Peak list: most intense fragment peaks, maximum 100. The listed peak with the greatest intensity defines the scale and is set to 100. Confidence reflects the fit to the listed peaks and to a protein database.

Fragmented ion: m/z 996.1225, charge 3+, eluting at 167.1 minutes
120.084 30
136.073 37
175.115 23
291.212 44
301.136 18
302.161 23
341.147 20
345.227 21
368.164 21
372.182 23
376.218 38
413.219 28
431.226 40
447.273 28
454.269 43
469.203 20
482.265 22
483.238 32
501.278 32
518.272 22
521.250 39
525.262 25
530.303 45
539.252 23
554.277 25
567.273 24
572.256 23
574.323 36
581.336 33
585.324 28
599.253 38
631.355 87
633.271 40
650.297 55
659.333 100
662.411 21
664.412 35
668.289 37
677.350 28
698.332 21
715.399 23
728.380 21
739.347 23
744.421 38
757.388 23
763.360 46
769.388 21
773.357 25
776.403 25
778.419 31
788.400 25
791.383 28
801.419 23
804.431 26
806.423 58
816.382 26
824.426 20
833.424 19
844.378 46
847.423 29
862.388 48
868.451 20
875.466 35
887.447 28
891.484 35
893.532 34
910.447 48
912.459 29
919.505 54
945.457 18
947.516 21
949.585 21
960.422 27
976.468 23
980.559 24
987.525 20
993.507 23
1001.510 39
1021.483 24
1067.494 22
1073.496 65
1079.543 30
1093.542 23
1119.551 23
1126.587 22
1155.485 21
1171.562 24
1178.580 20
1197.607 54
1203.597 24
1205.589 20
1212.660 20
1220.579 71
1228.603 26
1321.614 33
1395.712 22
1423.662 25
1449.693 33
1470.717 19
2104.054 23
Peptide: (+144.10)-GAGTVEFLYDPENQTFYFIEMNTR (secure)
Mods: an iTRAQ 4-plex tag on the N-terminus; Precursor error: -17.4 ppm; Bonds covered: 12 of 23; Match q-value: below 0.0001; Taxon: Acidithiobacillus ferrooxidans
Matched peaks:
136.073 → immonium Y
341.147 → internal-PEN
413.219 → b4-H2O
469.203 → internal-PENQ
521.250 → y4
530.303 → b5
539.252 → internal-FLYD
633.271 → y5-NH3
650.297 → y5
773.357 → y12-H2O++
778.419 → a7
788.400 → b7-H2O
806.423 → b7
910.447 → y7
919.505 → b8
1073.496 → y8
1197.607 → b10
1220.579 → y9
1321.614 → y10
1423.662 → b12
1449.693 → y11

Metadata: This one is from Acidithiobacillus ferrooxidans ATCC 53993. Conditions of this sample: strain: ATCC 53993; material: cells; itraq mix: control (114), adapted to 100 mM CdSO4 (115), 60 min shock in 75 mM CdSO4 (116). The peptides result from digestion with trypsin. Acquisition instrument: TripleTOF 5600.